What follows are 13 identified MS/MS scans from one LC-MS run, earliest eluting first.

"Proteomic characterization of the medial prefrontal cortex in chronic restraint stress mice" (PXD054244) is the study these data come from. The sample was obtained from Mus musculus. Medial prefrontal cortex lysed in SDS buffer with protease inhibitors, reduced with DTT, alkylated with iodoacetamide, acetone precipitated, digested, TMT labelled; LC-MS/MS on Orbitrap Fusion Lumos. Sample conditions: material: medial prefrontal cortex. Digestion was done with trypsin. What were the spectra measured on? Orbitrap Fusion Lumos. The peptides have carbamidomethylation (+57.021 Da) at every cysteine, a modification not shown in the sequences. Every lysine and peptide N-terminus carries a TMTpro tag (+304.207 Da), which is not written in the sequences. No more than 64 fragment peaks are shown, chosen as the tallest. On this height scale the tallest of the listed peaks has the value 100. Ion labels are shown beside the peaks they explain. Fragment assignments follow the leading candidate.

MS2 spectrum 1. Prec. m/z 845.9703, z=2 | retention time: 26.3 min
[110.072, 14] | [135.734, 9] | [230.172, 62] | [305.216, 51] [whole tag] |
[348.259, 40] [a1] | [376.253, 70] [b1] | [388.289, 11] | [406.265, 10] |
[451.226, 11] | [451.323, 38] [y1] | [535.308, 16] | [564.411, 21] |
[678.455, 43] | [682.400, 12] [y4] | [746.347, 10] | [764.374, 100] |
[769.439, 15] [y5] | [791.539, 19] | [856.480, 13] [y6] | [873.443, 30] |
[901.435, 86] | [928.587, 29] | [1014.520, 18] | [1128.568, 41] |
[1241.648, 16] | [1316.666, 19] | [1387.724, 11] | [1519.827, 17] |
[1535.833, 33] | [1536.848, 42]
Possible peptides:
1. APSQFSSSGSK, 0.99

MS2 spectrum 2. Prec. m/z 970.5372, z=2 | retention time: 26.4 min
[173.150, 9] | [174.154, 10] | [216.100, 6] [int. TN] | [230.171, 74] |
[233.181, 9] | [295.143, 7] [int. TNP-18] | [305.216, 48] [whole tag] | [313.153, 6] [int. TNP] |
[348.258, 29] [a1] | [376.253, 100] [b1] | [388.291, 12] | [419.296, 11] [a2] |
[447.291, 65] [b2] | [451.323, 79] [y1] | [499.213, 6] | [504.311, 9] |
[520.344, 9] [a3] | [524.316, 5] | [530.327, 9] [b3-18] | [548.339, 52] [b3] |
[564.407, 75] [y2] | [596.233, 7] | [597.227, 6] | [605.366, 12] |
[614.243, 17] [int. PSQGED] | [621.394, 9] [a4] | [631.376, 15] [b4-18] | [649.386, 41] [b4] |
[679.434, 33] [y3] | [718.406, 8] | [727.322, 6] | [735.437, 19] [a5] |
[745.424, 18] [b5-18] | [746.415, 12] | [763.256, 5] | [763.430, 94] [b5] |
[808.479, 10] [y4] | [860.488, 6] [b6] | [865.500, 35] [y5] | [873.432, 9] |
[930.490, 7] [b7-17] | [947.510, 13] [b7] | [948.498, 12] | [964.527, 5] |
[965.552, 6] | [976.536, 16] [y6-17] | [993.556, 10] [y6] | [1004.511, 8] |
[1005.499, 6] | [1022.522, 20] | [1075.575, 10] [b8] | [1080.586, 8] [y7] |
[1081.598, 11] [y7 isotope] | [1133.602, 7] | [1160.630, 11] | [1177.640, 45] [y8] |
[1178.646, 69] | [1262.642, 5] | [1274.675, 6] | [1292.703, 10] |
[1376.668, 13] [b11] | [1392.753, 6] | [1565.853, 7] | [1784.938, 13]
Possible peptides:
1. AATTNPSQGEDLK, 0.99

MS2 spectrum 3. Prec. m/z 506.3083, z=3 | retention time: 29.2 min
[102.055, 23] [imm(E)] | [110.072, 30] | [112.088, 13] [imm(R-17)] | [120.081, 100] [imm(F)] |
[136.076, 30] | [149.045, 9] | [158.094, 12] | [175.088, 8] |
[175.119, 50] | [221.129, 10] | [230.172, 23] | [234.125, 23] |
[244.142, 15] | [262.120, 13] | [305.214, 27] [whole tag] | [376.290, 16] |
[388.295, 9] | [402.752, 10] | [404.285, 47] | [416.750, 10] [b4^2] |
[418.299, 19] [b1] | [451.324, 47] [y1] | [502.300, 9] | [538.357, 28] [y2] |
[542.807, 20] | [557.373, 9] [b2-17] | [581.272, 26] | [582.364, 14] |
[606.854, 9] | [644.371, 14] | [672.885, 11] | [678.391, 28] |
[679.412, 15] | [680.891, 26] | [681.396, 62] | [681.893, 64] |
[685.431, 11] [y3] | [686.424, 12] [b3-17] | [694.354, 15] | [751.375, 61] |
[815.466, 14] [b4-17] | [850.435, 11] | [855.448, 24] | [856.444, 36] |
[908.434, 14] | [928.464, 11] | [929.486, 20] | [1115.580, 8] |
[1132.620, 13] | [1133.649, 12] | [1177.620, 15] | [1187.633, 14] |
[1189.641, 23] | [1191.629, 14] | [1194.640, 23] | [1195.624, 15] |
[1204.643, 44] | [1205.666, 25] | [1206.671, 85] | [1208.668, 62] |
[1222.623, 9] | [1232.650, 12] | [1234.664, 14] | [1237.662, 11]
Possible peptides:
1. LREEFSK, 0.95

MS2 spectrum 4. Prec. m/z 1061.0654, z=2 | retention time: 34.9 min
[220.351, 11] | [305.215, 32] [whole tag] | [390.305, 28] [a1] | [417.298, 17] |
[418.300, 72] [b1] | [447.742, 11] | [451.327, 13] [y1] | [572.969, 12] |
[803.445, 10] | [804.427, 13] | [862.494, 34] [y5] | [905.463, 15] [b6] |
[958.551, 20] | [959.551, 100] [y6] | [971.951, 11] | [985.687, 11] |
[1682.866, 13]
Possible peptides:
1. LPSMGDQEPPGQEK, 0.90

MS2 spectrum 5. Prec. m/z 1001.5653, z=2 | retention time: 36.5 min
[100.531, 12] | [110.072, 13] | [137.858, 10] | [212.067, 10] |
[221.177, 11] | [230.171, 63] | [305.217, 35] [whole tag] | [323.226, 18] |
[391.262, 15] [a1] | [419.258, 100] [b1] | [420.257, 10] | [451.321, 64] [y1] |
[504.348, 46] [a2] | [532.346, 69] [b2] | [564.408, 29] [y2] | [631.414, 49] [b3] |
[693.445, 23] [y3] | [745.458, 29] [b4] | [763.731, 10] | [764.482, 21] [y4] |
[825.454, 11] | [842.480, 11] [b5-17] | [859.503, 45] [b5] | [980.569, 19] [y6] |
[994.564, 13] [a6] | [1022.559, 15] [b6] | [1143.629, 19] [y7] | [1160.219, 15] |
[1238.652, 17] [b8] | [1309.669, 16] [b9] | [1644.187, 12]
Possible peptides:
1. NIVNNYSEAEIK, 0.99

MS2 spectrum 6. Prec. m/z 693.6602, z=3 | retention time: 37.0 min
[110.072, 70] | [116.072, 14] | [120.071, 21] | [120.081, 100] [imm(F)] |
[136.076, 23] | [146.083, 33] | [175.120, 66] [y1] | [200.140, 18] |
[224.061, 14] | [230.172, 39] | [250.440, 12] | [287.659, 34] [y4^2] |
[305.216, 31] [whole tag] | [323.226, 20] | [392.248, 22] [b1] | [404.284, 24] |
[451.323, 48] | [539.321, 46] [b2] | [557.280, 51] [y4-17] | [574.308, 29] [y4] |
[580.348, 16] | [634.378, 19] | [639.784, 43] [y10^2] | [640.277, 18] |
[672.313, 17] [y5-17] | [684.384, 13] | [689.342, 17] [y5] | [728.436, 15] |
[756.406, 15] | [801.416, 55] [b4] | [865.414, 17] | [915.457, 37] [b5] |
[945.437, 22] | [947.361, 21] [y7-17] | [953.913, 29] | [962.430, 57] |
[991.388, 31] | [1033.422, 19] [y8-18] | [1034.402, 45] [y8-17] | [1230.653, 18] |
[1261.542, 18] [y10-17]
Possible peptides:
1. SFFDNISCDDNRER, 0.99

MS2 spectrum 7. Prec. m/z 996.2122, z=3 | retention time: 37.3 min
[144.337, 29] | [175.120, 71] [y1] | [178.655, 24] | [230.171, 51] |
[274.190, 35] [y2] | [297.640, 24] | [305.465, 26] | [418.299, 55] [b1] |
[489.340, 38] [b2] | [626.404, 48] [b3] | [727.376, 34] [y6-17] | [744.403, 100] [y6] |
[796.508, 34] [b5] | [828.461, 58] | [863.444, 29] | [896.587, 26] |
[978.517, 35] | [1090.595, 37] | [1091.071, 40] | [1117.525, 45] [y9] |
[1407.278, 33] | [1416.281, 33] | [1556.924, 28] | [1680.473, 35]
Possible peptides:
1. LAHLGVQIKGEDEEDNNLEVR, 0.90

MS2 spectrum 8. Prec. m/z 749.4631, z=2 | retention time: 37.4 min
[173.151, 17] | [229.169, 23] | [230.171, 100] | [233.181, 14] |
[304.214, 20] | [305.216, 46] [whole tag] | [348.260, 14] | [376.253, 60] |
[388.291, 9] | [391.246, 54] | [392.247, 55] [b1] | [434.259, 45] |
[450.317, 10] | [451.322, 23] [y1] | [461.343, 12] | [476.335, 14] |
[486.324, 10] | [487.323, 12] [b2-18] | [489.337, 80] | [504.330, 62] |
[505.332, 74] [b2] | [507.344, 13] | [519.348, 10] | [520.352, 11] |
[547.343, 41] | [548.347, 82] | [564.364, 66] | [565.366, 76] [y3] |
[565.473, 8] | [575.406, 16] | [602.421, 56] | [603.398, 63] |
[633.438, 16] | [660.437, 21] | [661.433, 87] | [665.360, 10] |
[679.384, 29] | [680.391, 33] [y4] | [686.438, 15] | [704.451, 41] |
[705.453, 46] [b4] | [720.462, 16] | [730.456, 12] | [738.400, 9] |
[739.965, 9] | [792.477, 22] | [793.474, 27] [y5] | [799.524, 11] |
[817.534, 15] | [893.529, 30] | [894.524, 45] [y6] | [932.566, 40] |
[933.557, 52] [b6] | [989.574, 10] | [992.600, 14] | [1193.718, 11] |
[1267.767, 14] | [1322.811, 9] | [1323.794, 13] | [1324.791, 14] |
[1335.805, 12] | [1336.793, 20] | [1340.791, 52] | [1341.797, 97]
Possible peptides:
1. SLVTLDGGK, 0.99

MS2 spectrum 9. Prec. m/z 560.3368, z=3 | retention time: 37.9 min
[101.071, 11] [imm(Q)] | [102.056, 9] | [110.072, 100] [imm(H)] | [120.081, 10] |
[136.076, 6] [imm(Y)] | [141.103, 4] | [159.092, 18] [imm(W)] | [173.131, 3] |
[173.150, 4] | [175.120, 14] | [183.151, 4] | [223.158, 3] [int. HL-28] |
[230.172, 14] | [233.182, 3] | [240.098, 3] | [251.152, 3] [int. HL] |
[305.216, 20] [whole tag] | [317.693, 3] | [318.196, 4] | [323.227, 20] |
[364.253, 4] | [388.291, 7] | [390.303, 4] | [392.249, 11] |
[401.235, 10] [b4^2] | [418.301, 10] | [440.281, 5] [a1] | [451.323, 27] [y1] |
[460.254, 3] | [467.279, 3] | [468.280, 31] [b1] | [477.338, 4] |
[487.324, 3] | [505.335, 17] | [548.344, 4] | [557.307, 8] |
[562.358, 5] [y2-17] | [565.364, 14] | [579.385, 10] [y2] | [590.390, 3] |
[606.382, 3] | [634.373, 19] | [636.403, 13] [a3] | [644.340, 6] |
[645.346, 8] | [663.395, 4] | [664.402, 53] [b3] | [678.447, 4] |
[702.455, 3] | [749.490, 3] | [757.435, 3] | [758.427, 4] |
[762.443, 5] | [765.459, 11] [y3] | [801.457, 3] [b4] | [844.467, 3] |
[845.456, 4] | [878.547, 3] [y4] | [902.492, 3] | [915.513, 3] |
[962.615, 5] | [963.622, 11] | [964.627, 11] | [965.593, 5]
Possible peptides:
1. YPVHLWQK, 0.99

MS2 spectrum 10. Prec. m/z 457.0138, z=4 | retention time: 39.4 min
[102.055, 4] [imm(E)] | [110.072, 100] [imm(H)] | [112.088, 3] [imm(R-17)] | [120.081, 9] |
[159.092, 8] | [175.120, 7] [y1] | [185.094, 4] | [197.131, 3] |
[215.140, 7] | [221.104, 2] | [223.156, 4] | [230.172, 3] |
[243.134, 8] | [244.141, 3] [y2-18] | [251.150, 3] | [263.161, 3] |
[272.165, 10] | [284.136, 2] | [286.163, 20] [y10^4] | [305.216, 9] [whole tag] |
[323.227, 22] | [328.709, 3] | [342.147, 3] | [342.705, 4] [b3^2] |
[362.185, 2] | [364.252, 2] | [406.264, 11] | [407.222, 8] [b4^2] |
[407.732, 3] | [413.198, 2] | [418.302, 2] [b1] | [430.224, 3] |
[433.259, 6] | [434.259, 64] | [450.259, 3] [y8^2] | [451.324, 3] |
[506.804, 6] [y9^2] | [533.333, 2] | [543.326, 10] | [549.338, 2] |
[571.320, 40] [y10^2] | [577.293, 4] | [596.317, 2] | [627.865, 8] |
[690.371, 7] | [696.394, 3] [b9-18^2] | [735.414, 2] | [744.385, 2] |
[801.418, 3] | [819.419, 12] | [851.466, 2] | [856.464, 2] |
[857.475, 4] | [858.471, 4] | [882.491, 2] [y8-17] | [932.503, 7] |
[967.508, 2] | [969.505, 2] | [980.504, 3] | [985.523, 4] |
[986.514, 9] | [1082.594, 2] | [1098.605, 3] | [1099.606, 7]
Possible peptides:
1. LHEEIDRVIGPSR, 0.90

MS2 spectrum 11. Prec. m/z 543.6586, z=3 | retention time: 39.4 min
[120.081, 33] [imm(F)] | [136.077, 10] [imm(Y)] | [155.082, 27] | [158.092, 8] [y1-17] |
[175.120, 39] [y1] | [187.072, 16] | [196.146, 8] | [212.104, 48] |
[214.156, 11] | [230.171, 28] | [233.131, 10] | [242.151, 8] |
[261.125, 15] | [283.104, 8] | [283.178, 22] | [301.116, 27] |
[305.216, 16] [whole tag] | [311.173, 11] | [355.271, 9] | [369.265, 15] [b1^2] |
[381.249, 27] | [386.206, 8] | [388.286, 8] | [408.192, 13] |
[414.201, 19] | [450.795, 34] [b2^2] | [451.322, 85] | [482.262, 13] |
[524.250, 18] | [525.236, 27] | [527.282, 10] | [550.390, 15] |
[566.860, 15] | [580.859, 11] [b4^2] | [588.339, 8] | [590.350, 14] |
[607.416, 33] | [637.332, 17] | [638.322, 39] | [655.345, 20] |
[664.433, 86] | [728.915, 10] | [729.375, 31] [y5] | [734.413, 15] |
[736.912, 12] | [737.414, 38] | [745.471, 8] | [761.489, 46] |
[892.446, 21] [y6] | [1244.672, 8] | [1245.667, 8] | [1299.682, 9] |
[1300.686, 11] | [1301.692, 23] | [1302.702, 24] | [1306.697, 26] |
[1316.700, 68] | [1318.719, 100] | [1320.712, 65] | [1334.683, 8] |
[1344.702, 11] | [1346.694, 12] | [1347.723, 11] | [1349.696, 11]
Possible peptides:
1. KYPYFFR, 0.90

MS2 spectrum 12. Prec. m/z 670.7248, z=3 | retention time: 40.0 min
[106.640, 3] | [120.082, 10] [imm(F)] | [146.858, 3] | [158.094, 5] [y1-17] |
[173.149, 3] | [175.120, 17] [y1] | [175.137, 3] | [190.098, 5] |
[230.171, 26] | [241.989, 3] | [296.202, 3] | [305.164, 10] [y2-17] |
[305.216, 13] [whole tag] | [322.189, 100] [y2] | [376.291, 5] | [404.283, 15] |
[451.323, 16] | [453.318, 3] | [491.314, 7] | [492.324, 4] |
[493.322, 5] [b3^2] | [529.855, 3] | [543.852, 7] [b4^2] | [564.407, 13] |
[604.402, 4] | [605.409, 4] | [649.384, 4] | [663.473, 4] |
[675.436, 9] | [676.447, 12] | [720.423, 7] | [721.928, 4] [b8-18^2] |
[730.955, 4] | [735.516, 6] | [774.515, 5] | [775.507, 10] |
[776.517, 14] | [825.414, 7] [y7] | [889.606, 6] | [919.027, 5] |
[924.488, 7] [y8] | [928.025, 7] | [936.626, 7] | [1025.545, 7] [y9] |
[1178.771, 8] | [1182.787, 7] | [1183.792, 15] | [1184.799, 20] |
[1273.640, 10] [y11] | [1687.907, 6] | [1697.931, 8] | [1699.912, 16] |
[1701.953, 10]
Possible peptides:
1. KTFTVSSTLDFR, 0.99
Likely co-fragmented peptide: VSIAVIK (2+, m/z 669.46): y1 (451.32), y2 (564.41), b3 (604.40), y3 (663.47), b4 (675.44), b5 (774.52)

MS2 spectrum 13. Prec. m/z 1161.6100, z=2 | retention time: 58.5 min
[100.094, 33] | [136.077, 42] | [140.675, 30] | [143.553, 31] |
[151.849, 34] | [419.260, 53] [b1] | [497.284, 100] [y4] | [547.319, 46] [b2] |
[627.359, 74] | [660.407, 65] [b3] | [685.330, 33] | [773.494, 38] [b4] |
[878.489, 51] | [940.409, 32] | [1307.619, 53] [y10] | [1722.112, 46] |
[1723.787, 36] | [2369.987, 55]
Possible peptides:
1. NQLLLEFSFWNEPQPR, 0.90